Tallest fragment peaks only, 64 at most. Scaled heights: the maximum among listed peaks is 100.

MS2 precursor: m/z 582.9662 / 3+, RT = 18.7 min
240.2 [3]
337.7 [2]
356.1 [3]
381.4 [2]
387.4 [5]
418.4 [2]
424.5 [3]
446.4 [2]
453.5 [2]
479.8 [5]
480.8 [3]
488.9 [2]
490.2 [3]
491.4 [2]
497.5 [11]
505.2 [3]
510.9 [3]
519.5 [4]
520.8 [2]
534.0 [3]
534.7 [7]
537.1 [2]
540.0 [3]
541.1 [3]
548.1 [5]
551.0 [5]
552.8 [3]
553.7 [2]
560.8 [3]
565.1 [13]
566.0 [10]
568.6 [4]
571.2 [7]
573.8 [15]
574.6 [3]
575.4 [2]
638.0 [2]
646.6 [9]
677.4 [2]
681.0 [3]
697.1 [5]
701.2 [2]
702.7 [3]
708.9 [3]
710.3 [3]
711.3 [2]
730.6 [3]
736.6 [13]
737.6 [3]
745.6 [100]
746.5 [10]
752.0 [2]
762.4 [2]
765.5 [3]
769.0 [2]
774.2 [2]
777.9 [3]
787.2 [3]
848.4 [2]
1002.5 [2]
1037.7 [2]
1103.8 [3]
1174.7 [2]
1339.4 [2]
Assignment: (ac)-SKPTVSEEHHADVIR
Estimated probability: 98%
Next best: none
Calculated mass: 1745.8697 Da; Matched intensity: 48%; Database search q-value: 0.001; Protein: ribose-phosphate diphosphokinase (Tb05.26K5.180, Q57ZX2); Residues: 2-16; Order not fixed by the main ion series: S1-K2, V5-E8, H10-D12
Fragment annotation: y13^2+ at 745.6 | y13-18^2+ at 736.6 | y13^3+ at 497.5 | y11^2+ at 646.6 | y12^2+ at 697.1 | y3 at 387.4 | b13^2+ at 730.6 | y7^2+ at 424.5 | b2-18 at 240.2 | y6 at 710.3 | b14^2+ at 787.2 | b12^2+ at 681.0 | y6 isotope at 711.3

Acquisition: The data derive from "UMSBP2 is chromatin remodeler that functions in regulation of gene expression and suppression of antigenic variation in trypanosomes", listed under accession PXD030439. The sample material stems from Trypanosoma brucei. Sample conditions: material: cell lysate; treatment: affinity pull-down with TbUMSBP2 bait; extract: high-salt eluate, SDS-PAGE gel band, tryptic digest. Digestion was done with trypsin. Spectra from LTQ Orbitrap, fragmentation method CID. Expect fragment mass errors of up to 0.5 m/z.